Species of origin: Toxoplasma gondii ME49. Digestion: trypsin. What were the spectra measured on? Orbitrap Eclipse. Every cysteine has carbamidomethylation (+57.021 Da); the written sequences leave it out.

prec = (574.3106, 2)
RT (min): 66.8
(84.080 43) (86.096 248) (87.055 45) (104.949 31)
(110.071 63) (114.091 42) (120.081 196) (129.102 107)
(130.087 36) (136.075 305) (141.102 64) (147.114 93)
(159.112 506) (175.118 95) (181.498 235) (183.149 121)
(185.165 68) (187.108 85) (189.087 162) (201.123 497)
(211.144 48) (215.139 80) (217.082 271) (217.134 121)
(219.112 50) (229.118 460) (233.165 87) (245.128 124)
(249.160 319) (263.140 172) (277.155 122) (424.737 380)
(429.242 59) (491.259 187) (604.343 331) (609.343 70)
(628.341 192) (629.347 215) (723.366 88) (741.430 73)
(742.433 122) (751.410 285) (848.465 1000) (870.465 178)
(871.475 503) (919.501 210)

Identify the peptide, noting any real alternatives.
DLAPFIQSTR
Estimated probability: 0.99

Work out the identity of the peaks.
848.47	y7
201.12	a2
229.12	b2
424.74	y7²⁺
604.34	y5
751.41	y6
86.10	imm(L/I)
919.50	y8
120.08	imm(F)
491.26	y4
189.09	int. ST
245.13	int. PF
217.13	int. PF-CO
175.12	y1

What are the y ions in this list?
y1, y4, y5, y6, y7 and y8.

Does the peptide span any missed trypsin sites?
No missed sites.

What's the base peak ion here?
mz=848.465; ion=y7; description=the last 7 residues (PFIQSTR), charge 1+

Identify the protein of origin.
RING-type domain-containing protein (TGME49_292235, S8EXE1), residues 1187 to 1196.